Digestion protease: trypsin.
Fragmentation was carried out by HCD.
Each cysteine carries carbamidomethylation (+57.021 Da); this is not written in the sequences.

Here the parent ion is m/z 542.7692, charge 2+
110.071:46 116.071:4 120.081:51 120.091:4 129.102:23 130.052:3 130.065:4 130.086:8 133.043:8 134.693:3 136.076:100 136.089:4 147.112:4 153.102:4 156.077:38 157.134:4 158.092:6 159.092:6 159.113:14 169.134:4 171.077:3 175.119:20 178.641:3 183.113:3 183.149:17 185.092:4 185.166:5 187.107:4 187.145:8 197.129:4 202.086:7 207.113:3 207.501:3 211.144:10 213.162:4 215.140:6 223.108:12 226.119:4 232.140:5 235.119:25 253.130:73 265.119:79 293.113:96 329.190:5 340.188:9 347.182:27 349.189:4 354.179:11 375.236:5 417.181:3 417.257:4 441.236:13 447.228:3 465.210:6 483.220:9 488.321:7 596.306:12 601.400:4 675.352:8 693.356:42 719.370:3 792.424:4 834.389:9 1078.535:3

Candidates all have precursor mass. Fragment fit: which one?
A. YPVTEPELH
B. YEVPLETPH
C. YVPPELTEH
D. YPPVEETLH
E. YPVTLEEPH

B fits best. How many b and y ions match? 1 for A, 9 for B, 1 for C, 1 for D and 2 for E.

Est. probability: 0.99
Annotation: y1 at 156.077, y2 at 253.130, y3 at 354.179, y4 at 483.220, y5 at 596.306, y6 at 693.356, y6 2+ at 347.182, y7 at 792.424, b2 at 293.113, y2-H2O at 235.119, y4-H2O at 465.210, y6-H2O at 675.352, a2 at 265.119, VP-CO internal at 169.134, PL-CO internal at 183.149, VP internal at 197.129, PL internal at 211.144, PLE internal at 340.188, PLET internal at 441.236, immonium H at 110.071, immonium Y at 136.076